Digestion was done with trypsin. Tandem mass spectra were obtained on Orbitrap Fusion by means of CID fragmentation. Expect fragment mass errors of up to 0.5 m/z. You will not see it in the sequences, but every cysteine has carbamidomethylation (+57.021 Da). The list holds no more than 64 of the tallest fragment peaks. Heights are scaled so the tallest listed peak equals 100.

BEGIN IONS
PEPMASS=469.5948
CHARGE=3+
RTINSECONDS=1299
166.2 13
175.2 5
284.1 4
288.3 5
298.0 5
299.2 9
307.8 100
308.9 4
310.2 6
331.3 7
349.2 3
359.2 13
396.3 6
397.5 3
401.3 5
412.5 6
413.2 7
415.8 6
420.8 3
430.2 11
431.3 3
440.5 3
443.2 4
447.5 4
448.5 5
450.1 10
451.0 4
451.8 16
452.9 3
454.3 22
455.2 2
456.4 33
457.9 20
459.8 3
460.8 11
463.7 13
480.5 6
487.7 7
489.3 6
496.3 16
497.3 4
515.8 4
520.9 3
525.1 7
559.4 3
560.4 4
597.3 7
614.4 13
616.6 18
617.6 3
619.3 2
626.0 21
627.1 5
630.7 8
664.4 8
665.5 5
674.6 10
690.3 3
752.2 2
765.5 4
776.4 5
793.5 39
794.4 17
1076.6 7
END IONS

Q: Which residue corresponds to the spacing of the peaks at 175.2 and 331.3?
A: Difference 156.1, in line with arginine (R) (residue mass 156.1).

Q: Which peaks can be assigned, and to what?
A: 175.2 = y1 +R, 331.3 = y2 +R, 166.2 = y2++, 614.4 = y5 +PGE, 307.8 = y5++, 456.4 = y8++ +PAE, 520.9 = y9++ +E, 626.0 = y11++ +PL, 496.3 = b4, 664.4 = b6 +PA, 793.5 = b7 +E, 1076.6 = b10 +PGE, 597.3 = y5-NH3, 776.4 = b7-NH3, 463.7 = p-H2O+++, 497.3 = b4 M+1, 794.4 = b7 M+1

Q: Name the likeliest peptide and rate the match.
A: RPLEPAEPGERR 99%

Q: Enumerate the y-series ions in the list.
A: y1, y2, y5, y8, y9 and y11.

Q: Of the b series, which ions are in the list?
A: b4, b6, b7 and b10.

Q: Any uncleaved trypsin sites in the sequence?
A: Yes, 1: after R11.